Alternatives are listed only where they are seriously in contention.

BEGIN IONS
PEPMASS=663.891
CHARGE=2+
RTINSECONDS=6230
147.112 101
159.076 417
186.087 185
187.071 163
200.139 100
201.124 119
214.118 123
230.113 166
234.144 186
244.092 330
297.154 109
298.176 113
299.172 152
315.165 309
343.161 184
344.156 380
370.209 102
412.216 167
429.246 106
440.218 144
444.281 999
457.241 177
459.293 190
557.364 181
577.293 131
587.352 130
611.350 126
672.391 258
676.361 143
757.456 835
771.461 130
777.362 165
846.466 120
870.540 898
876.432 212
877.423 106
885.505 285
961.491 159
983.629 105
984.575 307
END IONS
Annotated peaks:
y1 +K: 147.11
y4 +AQI: 459.29
y5 +Q: 587.35
y7 +GL: 757.46
y8 +L: 870.54
y9 +I: 983.63
b2 +SA: 159.08
b3 +A: 230.11
b4 +N: 344.16
b5 +I: 457.24
b5-NH3: 440.22
a5: 429.25
internal ANI: 299.17
internal AANI: 370.21
Best candidate: SAANILGLQAQIK
Match probability: 99%
Also possible: none
PTMs: none
Formula: C58H103N17O18
Theoretical neutral mass: 1325.7667 Da
Share of listed intensity explained: 42%
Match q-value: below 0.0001
Source protein: Outer membrane protein (B9G79_04065, A0A1Z3ND76)
Neutral mass: 1325.767 Da
Order not fixed by the main ion series: S1-A2, G7-L8, A10-I12

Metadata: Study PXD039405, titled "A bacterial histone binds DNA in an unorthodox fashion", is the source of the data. Whole cell extracts or sucrose-gradient fractions digested with LysC/trypsin (iST PreOmics kit); nano-LC C18 with DMSO/formic acid gradients; data-dependent positive mode on Q Exactive (HCD) or LTQ Orbitrap Velos (CID); MaxQuant label-free quantification. Sample details: organism: Bdellovibrio bacteriovorus; material: cells; extract: whole cell extract; method: Q Exactive, HCD, 120 min gradient. Proteins were proteolysed with trypsin. Fragmentation technique: HCD.